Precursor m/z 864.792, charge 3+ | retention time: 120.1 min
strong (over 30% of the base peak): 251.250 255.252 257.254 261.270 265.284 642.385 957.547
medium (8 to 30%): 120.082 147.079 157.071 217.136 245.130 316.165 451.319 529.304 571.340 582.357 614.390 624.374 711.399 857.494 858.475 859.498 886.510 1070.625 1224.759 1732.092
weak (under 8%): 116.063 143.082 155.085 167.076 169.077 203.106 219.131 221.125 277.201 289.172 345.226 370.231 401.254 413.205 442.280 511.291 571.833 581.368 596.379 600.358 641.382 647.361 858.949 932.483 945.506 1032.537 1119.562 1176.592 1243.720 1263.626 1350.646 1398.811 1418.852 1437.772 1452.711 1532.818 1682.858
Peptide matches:
  [+304.2071]-HSIPFALATSSGSSSFEMK[+304.2071] [0.99]
Modified residues: a TMTpro tag on the N-terminus and a TMTpro tag on K19
Elemental formula: C103[13C]14H184N24[15N]4O35S
Calculated monoisotopic mass: 2591.3551 Da
Matched intensity: 48%
Bonds covered: 18 of 18
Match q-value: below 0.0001
Species: Cricetulus griseus
Residues whose order the peaks leave open: none
Ion assignments:
ion	m/z
y1+	451.319
y2+	582.357
y3+	711.399
y4+	858.475
y5+	945.506
y6+	1032.537
y7+	1119.562
y8+	1176.592
y9+	1263.626
y10+	1350.646
b1+	442.280
b2+	529.304
b3+	642.385
b4++	370.231
b5+	886.510
b6+	957.547
b7+	1070.625
b8++	571.340
b2-H2O+	511.291
b3-H2O+	624.374
b15-H2O++	858.949
b16-H2O++	932.483
a3+	614.390
int PF	245.130
int PFA	316.165
Imm-F	120.082

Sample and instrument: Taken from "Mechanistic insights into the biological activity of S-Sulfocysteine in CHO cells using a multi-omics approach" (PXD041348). The sample derives from Cricetulus griseus. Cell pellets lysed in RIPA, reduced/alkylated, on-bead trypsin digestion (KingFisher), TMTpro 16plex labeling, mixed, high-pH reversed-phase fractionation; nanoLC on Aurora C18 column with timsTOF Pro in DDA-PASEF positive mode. Digested with trypsin. Spectra from timsTOF Pro.